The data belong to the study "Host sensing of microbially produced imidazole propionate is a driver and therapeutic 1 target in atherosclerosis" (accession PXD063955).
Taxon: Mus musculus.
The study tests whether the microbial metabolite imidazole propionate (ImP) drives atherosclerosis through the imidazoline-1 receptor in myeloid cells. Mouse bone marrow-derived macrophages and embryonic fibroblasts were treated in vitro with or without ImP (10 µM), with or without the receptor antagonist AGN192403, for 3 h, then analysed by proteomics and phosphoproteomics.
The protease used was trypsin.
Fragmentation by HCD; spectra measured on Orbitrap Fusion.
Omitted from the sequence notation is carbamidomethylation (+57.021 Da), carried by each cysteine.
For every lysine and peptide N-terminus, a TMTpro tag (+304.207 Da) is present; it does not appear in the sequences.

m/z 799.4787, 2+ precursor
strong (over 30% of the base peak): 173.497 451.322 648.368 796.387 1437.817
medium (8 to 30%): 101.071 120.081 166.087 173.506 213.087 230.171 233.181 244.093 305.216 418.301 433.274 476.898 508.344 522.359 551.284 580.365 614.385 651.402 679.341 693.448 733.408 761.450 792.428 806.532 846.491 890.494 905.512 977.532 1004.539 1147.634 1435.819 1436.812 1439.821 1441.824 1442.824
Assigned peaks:
y1: 451.32
y2: 580.37
y3: 693.45
y4: 806.53
b2: 551.28
b3: 679.34
b4: 792.43
b5: 905.51
b7: 1147.63
imm Q: 101.07
whole tag: 305.22
Best match: MDQLLLEK (prob. 99%)
Modified residues: only the fixed ones
Formula: C59[13C]14H126N12[15N]4O20S
Calculated mass: 1596.9406 Da
Matched intensity: 27%
Bonds covered: 6 of 7
Protein match: Golgb1 protein (Golgb1, B2RWW2)
Protein positions: 879-886
Taxon: Mus musculus
Measured neutral mass: 1596.943 Da